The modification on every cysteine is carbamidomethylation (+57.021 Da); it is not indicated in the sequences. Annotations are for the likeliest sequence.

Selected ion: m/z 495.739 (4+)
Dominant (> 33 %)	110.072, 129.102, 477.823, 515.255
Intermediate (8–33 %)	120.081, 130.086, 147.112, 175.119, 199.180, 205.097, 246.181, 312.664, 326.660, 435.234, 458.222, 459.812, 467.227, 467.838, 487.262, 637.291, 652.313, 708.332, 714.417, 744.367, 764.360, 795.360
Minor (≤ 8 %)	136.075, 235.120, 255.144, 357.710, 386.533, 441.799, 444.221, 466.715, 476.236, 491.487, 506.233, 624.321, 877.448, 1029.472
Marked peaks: 175.119: y1+ +R, 435.234: y3+ +YP, 637.291: y5+ +SD, 708.332: y6+ +A, 795.360: y7+ +S, 466.715: y8++ +H, 1029.472: y9+ +P, 444.221: b4+, 515.255: b5+ +A, 652.313: b6+ +H, 326.660: b6++, 476.236: b9++ +PTT, 255.144: y2-NH3+, 506.233: y9-H2O++, 467.227: b9-H2O++, 487.262: a5+, 624.321: a6+, 491.487: parent-NH3++++, 235.120: int. HP, 110.072: immonium H, 136.075: immonium Y
ID: RSEAAHPTTPHSASDYPR
Chance of being right: 0.99
Other contenders: none found
Mods: none
Molecular formula: C83H126N28O29
Calculated mass: 1978.9246 Da
Cleavages seen: 10 of 17
Stretches of unproven order: R1-A4, P7-T9, S14-D15, Y16-P17

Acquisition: The sample under study is from Homo sapiens. Sample conditions: material: ejaculated spermatozoa. Fragmentation used: HCD.